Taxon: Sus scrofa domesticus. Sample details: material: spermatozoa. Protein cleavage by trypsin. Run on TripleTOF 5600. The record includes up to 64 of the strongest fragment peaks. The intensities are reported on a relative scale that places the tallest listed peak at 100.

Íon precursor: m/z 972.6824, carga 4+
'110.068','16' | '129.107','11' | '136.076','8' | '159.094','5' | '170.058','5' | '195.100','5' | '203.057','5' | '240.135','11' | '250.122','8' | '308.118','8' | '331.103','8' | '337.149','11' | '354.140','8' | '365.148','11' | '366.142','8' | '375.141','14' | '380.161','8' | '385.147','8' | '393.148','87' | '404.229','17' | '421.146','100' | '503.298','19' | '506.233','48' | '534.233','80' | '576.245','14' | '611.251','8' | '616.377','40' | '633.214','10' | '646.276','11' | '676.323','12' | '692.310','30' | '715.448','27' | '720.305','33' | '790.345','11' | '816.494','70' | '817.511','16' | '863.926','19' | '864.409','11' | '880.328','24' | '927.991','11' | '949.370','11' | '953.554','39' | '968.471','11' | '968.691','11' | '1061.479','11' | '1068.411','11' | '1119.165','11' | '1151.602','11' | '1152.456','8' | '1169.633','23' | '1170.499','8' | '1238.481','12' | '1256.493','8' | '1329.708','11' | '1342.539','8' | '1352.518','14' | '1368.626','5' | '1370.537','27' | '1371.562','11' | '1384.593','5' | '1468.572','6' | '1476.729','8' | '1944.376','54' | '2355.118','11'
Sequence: [Gln->pyro-Glu]-QDGHLWC[Carbamidomethyl]STTSNYEQDQKYSFC[Carbamidomethyl]TDHTVLVQTR (very strong)
Calculated mass: 3886.6952 Da | Intensity explained: 58% | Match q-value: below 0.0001 | Observed mass: 3886.700 Da
Fragment ions: 421.146 is b4 | 534.233 is b5 | 816.494 is y7 | 506.233 is a5 | 616.377 is y5 | 953.554 is y8 | 720.305 is b6 | 715.448 is y6 | 1370.537 is b12 | 880.328 is b7 | 1169.633 is y10 | 863.926 is y14^2 | 503.298 is y4 | 404.229 is y3 | 1352.518 is b12-H2O | 1238.481 is b11-H2O | 1151.602 is y10-H2O | 365.148 is int(SNY) | 949.370 is b8-H2O | 1068.411 is b9 | 2355.118 is y19 | 136.076 is immonium Y | 354.140 is int(TDH) | 1152.456 is b10-NH3 | 1256.493 is b11 | 1476.729 is y12 | 159.094 is immonium W